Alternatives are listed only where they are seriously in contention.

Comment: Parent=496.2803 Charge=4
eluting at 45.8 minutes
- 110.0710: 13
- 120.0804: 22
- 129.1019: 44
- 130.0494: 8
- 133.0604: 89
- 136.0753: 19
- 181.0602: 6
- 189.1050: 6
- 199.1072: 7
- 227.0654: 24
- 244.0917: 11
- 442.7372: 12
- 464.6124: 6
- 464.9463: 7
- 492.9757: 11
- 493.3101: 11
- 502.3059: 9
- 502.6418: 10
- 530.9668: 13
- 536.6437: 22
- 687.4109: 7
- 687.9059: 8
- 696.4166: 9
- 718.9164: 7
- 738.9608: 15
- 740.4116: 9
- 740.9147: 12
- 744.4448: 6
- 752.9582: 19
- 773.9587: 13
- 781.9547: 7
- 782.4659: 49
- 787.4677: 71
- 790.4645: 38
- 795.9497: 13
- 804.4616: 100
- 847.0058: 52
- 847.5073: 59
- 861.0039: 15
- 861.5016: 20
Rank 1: KKLRVFVYRNSLCIEN, 90%
Mods: none; Molecular formula: C89H148N26O23S; Mass error: -0.5 ppm; Matched intensity: 50%; Cleavages seen: 6 of 15
Labelled peaks: 120.0804 -> Imm-F, 129.1019 -> b2++, 133.0604 -> y1, 136.0753 -> Imm-Y, 244.0917 -> y2-H2O, 464.6124 -> b11+++, 464.9463 -> b11+++ M+1, 502.3059 -> b12+++, 502.6418 -> b12+++ M+1, 536.6437 -> b13+++, 687.4109 -> b11-H2O++, 687.9059 -> b11-NH3++, 696.4166 -> b11++, 744.4448 -> b12-NH3++, 752.9582 -> b12++, 795.9497 -> b13-NH3++, 804.4616 -> b13++, 861.0039 -> b14++, 861.5016 -> b14++ M+1

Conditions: The sample was obtained from Homo sapiens. Recorded for this sample: material: tumor tissue; clinical group: clear cell renal cell carcinoma; extract: HLA class II peptides (Tü39 and L243 immunoprecipitation). The peptides went into the measurement without being digested by a protease. The fragmentation method was HCD, and the measurements were made on LTQ Orbitrap.